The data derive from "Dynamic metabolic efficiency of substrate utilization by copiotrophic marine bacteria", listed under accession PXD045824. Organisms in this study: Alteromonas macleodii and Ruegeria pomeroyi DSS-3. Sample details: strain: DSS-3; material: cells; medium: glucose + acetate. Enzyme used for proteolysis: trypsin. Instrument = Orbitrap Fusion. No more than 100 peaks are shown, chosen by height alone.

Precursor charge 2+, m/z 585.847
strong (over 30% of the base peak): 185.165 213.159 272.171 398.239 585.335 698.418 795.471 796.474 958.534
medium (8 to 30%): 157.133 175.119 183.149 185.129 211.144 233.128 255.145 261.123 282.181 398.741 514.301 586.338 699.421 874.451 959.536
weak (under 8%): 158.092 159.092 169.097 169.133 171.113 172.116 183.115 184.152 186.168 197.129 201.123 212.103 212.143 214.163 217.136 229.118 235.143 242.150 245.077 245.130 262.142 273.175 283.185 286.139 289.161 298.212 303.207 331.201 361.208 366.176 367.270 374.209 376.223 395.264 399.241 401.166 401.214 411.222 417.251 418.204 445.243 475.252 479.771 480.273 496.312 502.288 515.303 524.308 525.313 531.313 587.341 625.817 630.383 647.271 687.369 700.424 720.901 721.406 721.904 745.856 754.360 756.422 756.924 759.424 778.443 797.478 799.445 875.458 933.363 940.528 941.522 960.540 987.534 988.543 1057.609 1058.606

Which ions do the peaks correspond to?
* 157.133 = int LA-CO
* 158.092 = y1-NH3
* 175.119 = y1
* 183.149 = int PL-CO
* 184.152 = int PL-CO iso1
* 185.129 = int LA
* 185.165 = a2
* 186.168 = a2 iso1
* 211.144 = int PL
* 213.159 = b2
* 214.163 = b2 iso1
* 233.128 = int YP-CO
* 255.145 = y2-NH3
* 261.123 = int YP
* 272.171 = y2
* 273.175 = y2 iso1
* 282.181 = int PLA
* 283.185 = int PLA iso1
* 298.212 = int LAL
* 374.209 = int YPL
* 376.223 = b3
* 395.264 = int PLAL
* 398.239 = y7²⁺
* 398.741 = y7²⁺ iso1
* 399.241 = y7²⁺ iso2
* 401.214 = y3
* 411.222 = int ALEP
* 445.243 = int YPLA
* 479.771 = y8²⁺
* 480.273 = y8²⁺ iso1
* 514.301 = y4
* 515.303 = y4 iso1
* 524.308 = int PLALE
* 525.313 = int PLALE iso1
* 698.418 = y6
* 699.421 = y6 iso1
* 700.424 = y6 iso2
* 778.443 = y7-NH3
* 795.471 = y7
* 796.474 = y7 iso1
* 797.478 = y7 iso2
* 940.528 = y8-H2O
* 958.534 = y8
* 959.536 = y8 iso1
* 960.540 = y8 iso2
* 1057.609 = y9
* 1058.606 = y9 iso1

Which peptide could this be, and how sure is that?
LVYPLALEPR, probability 0.99

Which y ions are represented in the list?
y1, y2, y3, y4, y6, y7, y8 and y9.

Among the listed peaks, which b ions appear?
b2 and b3.

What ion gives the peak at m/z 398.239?
The signal at m/z 398.239 corresponds to y7²⁺, namely the last 7 residues (PLALEPR), charge 2+.

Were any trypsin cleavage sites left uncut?
It has none.